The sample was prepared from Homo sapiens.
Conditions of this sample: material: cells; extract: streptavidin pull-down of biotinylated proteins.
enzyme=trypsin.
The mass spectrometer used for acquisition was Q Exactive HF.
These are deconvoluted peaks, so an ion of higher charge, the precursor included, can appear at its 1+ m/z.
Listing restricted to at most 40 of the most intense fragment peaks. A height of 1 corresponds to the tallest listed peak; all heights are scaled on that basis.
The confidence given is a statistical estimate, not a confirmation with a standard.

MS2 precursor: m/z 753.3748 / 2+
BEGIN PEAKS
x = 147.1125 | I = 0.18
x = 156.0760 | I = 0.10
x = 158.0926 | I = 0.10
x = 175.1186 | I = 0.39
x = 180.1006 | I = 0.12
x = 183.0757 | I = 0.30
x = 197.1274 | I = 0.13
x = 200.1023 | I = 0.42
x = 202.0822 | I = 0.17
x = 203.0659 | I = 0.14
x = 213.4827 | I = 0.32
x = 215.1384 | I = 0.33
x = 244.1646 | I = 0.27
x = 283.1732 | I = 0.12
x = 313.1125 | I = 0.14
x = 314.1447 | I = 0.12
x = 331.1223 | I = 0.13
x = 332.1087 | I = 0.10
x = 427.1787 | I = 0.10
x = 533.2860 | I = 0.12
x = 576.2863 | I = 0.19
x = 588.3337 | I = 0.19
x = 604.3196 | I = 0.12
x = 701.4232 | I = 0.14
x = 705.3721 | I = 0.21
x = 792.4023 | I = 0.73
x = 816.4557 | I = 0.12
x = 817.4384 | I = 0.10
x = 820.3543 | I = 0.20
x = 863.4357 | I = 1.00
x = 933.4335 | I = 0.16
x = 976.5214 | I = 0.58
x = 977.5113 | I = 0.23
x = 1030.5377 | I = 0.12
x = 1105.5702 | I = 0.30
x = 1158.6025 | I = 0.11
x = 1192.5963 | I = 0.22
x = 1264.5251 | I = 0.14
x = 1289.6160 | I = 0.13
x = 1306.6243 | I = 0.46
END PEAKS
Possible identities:
- AQNSELASTANMLR (0.99)
Mods: none | Formula: C60H104N20O23S | Error: +3.1 ppm | Backbone bonds with an ion: 10 of 13 | Protein match: Transcription factor Jun (JUN, P05412) | Position in protein: 289-302 | Protein's organism: Homo sapiens | Precursor neutral mass: 1504.735 Da
Ion assignments:
BEGIN PEAKS
x = 147.1125 | I = 0.18 | ann = ?
x = 156.0760 | I = 0.10 | ann = ?
x = 158.0926 | I = 0.10 | ann = y1-NH3
x = 175.1186 | I = 0.39 | ann = y1
x = 180.1006 | I = 0.12 | ann = ?
x = 183.0757 | I = 0.30 | ann = b2-NH3
x = 197.1274 | I = 0.13 | ann = ?
x = 200.1023 | I = 0.42 | ann = b2
x = 202.0822 | I = 0.17 | ann = int. NS
x = 203.0659 | I = 0.14 | ann = ?
x = 213.4827 | I = 0.32 | ann = ?
x = 215.1384 | I = 0.33 | ann = ?
x = 244.1646 | I = 0.27 | ann = ?
x = 283.1732 | I = 0.12 | ann = ?
x = 313.1125 | I = 0.14 | ann = int. NSE-H2O
x = 314.1447 | I = 0.12 | ann = b3
x = 331.1223 | I = 0.13 | ann = int. NSE
x = 332.1087 | I = 0.10 | ann = ?
x = 427.1787 | I = 0.10 | ann = ?
x = 533.2860 | I = 0.12 | ann = y4
x = 576.2863 | I = 0.19 | ann = ?
x = 588.3337 | I = 0.19 | ann = ?
x = 604.3196 | I = 0.12 | ann = y5
x = 701.4232 | I = 0.14 | ann = ?
x = 705.3721 | I = 0.21 | ann = y6
x = 792.4023 | I = 0.73 | ann = y7
x = 816.4557 | I = 0.12 | ann = ?
x = 817.4384 | I = 0.10 | ann = ?
x = 820.3543 | I = 0.20 | ann = ?
x = 863.4357 | I = 1.00 | ann = y8
x = 933.4335 | I = 0.16 | ann = ?
x = 976.5214 | I = 0.58 | ann = y9
x = 977.5113 | I = 0.23 | ann = ?
x = 1030.5377 | I = 0.12 | ann = ?
x = 1105.5702 | I = 0.30 | ann = y10
x = 1158.6025 | I = 0.11 | ann = ?
x = 1192.5963 | I = 0.22 | ann = y11
x = 1264.5251 | I = 0.14 | ann = ?
x = 1289.6160 | I = 0.13 | ann = y12-NH3
x = 1306.6243 | I = 0.46 | ann = y12
END PEAKS